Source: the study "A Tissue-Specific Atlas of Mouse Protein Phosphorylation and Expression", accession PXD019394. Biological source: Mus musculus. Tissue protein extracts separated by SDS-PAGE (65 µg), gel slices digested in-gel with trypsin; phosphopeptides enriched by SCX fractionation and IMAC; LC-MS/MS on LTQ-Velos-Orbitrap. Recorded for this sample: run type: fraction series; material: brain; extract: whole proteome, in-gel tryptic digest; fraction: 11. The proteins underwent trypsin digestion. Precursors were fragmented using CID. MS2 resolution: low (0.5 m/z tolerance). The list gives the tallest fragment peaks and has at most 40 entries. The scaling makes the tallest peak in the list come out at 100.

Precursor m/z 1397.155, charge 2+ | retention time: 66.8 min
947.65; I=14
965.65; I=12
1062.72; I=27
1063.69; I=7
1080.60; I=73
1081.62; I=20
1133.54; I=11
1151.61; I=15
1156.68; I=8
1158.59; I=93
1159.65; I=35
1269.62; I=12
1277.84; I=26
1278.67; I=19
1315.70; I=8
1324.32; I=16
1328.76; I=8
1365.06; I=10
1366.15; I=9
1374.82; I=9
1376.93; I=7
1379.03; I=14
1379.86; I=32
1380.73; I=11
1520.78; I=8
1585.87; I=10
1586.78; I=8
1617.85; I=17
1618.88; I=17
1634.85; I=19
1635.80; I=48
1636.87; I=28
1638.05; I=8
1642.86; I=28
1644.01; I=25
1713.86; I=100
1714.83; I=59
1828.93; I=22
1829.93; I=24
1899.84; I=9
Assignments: 1158.59 = y10; 1374.82 = y12; 1585.87 = y14; 1642.86 = y15; 1713.86 = y16; 1828.93 = y17; 1899.84 = y18; 1328.76 = y26 2+; 965.65 = b10; 1080.60 = b11; 1151.61 = b12; 1520.78 = b16; 1635.80 = b17; 1324.32 = b26 2+; 947.65 = b10-H2O; 1062.72 = b11-H2O; 1133.54 = b12-H2O; 1617.85 = b17-H2O; 1081.62 = b11 iso1; 1159.65 = y10 iso1; 1586.78 = y14 iso1; 1618.88 = b17-H2O iso1; 1636.87 = b17 iso1; 1644.01 = y15 iso1; 1714.83 = y16 iso1; 1829.93 = y17 iso1
Proposed sequence: HTGPGILSMAN[+0.9840]AGPNTN[+0.9840]GSQFFIC[+57.0215]TAK [good, 90%]
Chemical formula: C120H185N33O40S2
Explained intensity: 79%
Species: Mus musculus
Order not shown by the fragments: T2-M9, P14-N15, G18-A26